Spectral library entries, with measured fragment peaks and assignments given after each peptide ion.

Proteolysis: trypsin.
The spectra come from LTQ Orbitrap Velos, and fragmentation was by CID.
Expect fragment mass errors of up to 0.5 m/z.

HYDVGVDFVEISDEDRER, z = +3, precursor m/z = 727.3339
230.75|2
273.24|4 a2
301.17|8 b2
352.79|4 y5^2
398.21|4 b3-18
416.21|3 b3
460.38|2
487.38|2
510.41|4 y8^2
515.26|3 b4
581.61|1
626.37|1
653.77|1
668.47|2
669.50|3 b17^3
671.50|2
687.70|2
698.11|18 y11^2
698.99|4
700.07|2
701.07|2
704.22|3 y5
705.55|2
706.62|2
708.53|2
709.47|2
710.50|2
713.46|2
714.51|2
715.62|6
716.23|4
717.44|2
718.07|3
755.53|3 y12^2
786.52|2 b7
804.85|2
805.49|1
824.22|2
825.22|2
833.67|25 y14^2
834.52|6
859.82|3
881.56|1
883.21|38 y15^2
884.07|7
889.61|2
895.42|3
931.88|6
932.57|3
933.46|3
940.80|100 y16^2
941.59|23
967.67|2
968.69|2
996.19|2
1003.68|4 b17^2
1010.73|1
1012.96|4 y17-18^2
1013.84|2
1022.33|64 y17^2
1023.13|21
1027.24|2
1720.87|1
1721.98|2
Posterior probability: 0.99

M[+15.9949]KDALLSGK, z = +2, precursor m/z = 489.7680
204.16|5 y2
212.07|6
258.05|3 b2-18
259.08|3 b2-17
276.10|9 b2
291.13|14 y3
343.12|3
374.15|3 b3-17
386.28|4 y4-18
391.20|6 b3
402.10|3
404.23|13 y4
406.76|5
413.51|2
414.80|12
416.29|3
426.57|3
433.75|3
435.32|9
437.33|2
438.29|3
440.52|6
444.35|5
445.18|3
448.53|7
449.43|9
450.83|5
453.26|4
454.24|5
457.82|100
458.93|2
462.36|5
463.40|4
466.38|3
467.49|3
471.34|21
472.30|21
473.41|5
474.63|3
477.73|9
480.82|42 precursor-18^2
481.80|4
483.48|3
517.31|6 y5
575.33|6 b5
588.39|19 y6
589.39|6 y6 M+1
595.88|2
606.24|2
619.12|11
619.93|5
624.46|3
627.43|4
660.41|3 a6
688.36|11 b6
689.45|3 b6 M+1
703.44|47 y7
704.44|15 y7 M+1
753.33|6
775.42|6 b7
812.51|5
831.49|5 y8
832.47|4 b8
850.63|3
Posterior probability: 0.99

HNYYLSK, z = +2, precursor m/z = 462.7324
147.02|4
216.07|4
234.12|11 b2-18 or y2
235.07|5
252.13|11 b2
283.15|4
347.23|4 y3
361.41|4
388.41|3
389.57|3
397.22|4 b3-18
398.24|3
402.29|4
405.20|3
409.59|5
410.31|4
415.25|5 b3
418.30|11
424.52|3
426.49|3
427.37|3
429.43|4
430.45|5
431.38|3
432.44|3
434.29|4
435.45|4
440.46|6
441.30|4
443.38|3
444.45|20
445.29|29
446.33|3
447.53|5
450.23|10
451.09|6
453.43|100 precursor-18^2
454.34|35
510.35|4 y4
538.56|7
578.31|10 b4
579.35|5
585.53|3
606.57|4
613.32|10
614.29|3
648.37|4
663.45|5
664.40|3
673.46|27 y5
674.45|9 y5 M+1
675.46|3
691.36|23 b5
692.39|9 b5 M+1
760.38|10 b6-18
761.49|5 b6-18 M+1
778.41|16 b6
779.45|5 b6 M+1
787.47|40 y6
788.55|14 y6 M+1
795.51|4
796.51|5
797.48|3
798.51|5
Posterior probability: 0.99

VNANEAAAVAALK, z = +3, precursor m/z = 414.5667
186.98|8
219.10|5
221.10|17
230.13|8
249.03|11
251.14|7
258.06|57
259.04|5
260.02|6
283.34|7
285.75|36
286.76|14
300.13|33 b6^2
322.19|21 y7^2
323.57|6
327.00|6
331.23|8 y3
335.73|29 b7^2
337.86|37
338.81|6
371.27|31 b8^2
386.04|9
394.45|16
395.28|5
396.22|8
397.11|6
399.46|6
402.32|40 y4
404.92|14
405.81|12
407.78|5
420.82|5 b9^2
451.32|8
452.26|19
453.23|8
456.17|12 b10^2
460.14|5
491.65|11
495.08|87
495.74|11
501.38|32 y5
514.88|6 y11^2
515.77|26
523.43|9
528.18|26 b5
548.28|7 b12^2
564.37|6
565.32|19
566.32|10
570.36|100
571.39|21
572.44|43 y6
573.35|7 y6 M+1
580.33|36
599.29|20 b6
600.38|5 b6 M+1
608.32|13
609.31|5
643.44|33 y7
644.54|7 y7 M+1
653.39|7
670.29|16 b7
674.44|5
741.38|9 b8
Posterior probability: 0.99

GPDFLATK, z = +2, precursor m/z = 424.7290
127.12|4 a2
130.11|3 y1-17
147.06|3 y1
155.03|7 b2
173.20|2
175.09|5
201.19|6
203.08|10
213.07|2
248.15|9 y2
270.07|13 b3
272.16|7
298.16|5
305.25|3
310.47|5
311.22|3
319.23|17 y3
346.19|2
347.57|3
389.22|8
392.98|16
393.81|4
396.22|29 y7^2
400.39|6
401.44|3
402.42|3
406.27|12
407.26|4
414.98|100
415.83|43
417.20|3 b4
418.24|4
432.27|13 y4
445.33|4
477.86|10
484.17|4
488.42|4
490.17|16
498.46|3
502.36|4
512.21|3 b5-18
515.51|2
516.40|2
517.33|3
522.81|7
530.11|15 b5
531.30|8
532.28|4
542.36|2
545.40|2
551.58|2
569.89|4
576.25|4
579.41|28 y5
601.25|9 b6
634.46|3
644.48|29
645.45|24
646.42|20
647.38|6
684.31|6 b7-18
694.41|62 y6
702.47|4 b7
733.44|8
Posterior probability: 0.99